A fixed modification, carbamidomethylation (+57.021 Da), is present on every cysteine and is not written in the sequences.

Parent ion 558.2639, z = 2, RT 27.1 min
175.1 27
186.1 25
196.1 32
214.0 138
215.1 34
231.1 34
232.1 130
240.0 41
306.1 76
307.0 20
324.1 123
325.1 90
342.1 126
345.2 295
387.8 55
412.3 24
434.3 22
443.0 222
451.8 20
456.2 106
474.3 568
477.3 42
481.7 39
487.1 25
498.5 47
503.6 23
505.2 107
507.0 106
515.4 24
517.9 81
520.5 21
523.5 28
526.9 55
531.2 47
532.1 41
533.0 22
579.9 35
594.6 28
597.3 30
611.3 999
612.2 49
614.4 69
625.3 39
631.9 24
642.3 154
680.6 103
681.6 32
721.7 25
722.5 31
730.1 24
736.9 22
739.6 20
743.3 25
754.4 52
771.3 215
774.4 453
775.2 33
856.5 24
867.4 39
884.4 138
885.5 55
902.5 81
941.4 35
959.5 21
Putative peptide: (+27.99)-GQQYHEIGR (85%); alternatively none of these (15%)
Modified residues: formylation on the N-terminus
Molecular formula: C47H70N16O16
Calculated mass: 1114.5156 Da
Intensity explained: 73%
Bond coverage: 7 of 8
Neutral mass: 1114.513 Da
Residues the ladder does not order: G1-Q2
Peak identities:
y1: 175.1
a2: 186.1
b2-H2O: 196.1
b2: 214.0
y2: 232.1
y5 2+: 306.1
b3-H2O: 324.1
b3: 342.1
y3: 345.2
b7 2+ or y7-H2O 2+: 443.0
y4-H2O: 456.2
y4: 474.3
b4: 505.2
y5: 611.3
y5 iso1: 612.2
b5-NH3: 625.3
b5: 642.3
a6: 743.3
b6: 771.3
y6: 774.4
b7-NH3: 867.4
b7: 884.4
y7: 902.5
b8: 941.4

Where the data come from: Organisms in this study: Mus musculus and Rattus norvegicus. Conditions of this sample: material: brain membrane fraction; treatment: affinity purification with anti-TAFA2; method: Orbitrap Elite, CID top10. Enzymatic digestion was performed using trypsin. Note that fragmentation was by CID. The fragment scans are low resolution (about ±0.5 m/z).